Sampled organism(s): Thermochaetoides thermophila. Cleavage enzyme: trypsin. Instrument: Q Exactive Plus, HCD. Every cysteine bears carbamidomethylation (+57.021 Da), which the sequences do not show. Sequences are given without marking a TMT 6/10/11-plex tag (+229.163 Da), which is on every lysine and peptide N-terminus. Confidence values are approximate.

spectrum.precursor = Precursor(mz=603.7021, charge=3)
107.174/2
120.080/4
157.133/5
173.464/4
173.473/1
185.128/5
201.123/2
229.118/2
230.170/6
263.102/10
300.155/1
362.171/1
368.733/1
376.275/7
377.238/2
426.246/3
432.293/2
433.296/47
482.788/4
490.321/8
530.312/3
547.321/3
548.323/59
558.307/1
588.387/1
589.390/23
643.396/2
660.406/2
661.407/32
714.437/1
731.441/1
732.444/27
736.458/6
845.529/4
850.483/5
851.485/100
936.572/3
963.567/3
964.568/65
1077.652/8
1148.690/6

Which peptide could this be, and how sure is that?
FLVFDLLALDGK (firm, 99%)

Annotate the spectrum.
851.485 [b(5)]; 964.568 [b(6)]; 548.323 [y(3)]; 433.296 [y(2)]; 661.407 [y(4)]; 732.444 [y(5)]; 589.390 [b(3)]; 263.102 [FD internal]; 1077.652 [b(7)]; 490.321 [b(2)]; 376.275 [y(1)]; 1148.690 [b(8)]; 230.170 [cleaved tag]; 736.458 [b(4)]; 157.133 [LA-28 internal]; 185.128 [LA internal]; 120.080 [F immonium]; 845.529 [y(6)]; 936.572 [a(6)]; 530.312 [y(3)-18]; 377.238 [b(1)]; 643.396 [y(4)-18]; 201.123 [DL-28 internal]; 229.118 [DL internal]; 714.437 [y(5)-18]; 300.155 [ALD internal]; 362.171 [VFD internal]

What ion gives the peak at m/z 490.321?
mz=490.321; ion=b(2); description=the first 2 residues (FL), charge 1+

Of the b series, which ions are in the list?
b1, b2, b3, b4, b5, b6, b7 and b8.